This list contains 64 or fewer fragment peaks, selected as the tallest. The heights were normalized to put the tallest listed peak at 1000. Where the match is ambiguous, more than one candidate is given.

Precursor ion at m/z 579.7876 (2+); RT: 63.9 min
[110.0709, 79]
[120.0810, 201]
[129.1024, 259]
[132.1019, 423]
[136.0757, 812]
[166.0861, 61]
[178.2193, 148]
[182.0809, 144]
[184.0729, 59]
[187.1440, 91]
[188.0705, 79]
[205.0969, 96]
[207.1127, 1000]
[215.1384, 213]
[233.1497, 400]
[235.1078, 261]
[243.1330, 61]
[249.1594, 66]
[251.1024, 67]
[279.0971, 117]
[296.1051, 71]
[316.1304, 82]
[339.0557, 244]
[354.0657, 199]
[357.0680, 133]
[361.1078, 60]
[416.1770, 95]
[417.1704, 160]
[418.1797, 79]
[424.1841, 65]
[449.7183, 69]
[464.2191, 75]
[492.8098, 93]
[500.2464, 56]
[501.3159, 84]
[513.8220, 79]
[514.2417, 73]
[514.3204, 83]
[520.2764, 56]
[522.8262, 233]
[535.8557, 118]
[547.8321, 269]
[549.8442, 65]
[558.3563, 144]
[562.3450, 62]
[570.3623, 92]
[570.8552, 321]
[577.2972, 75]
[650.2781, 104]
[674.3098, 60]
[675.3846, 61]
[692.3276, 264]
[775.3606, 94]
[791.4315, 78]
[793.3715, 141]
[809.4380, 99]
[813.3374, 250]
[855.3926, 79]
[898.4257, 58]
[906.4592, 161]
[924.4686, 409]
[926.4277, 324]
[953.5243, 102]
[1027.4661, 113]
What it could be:
  AYDGKDYLTL: 99%
Modified residues: none
Molecular formula: C53H79N11O18
Calculated mass: 1157.5605 Da
Precursor error: +0.2 ppm
Share of listed intensity explained: 50%
Bonds covered: 6 of 9
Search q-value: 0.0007
Taxon: Homo sapiens
Neutral mass: 1157.561 Da
Order not shown by the fragments: A1-Y2, G4-D6
Peak assignments: {"132.1019": "y1", "233.1497": "y2", "809.4380": "y7", "924.4686": "y8", "235.1078": "b2", "650.2781": "b6", "813.3374": "b7", "926.4277": "b8", "1027.4661": "b9", "514.2417": "b9(2+)", "215.1384": "y2-H2O", "791.4315": "y7-H2O", "906.4592": "y8-H2O", "207.1127": "a2", "898.4257": "a8", "251.1024": "internal-YD-CO", "279.0971": "internal-YD", "416.1770": "internal-DGKD", "520.2764": "internal-KDYL", "136.0757": "Imm-Y"}

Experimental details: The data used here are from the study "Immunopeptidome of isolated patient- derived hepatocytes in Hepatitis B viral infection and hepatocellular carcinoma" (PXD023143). The origin of the sample is Homo sapiens. Sample details: extract: HLA-I bound peptides (immunoprecipitation). The spectra come from peptides that were not subjected to protease digestion. The instrument in this experiment was Orbitrap Fusion Lumos; ions were fragmented by HCD.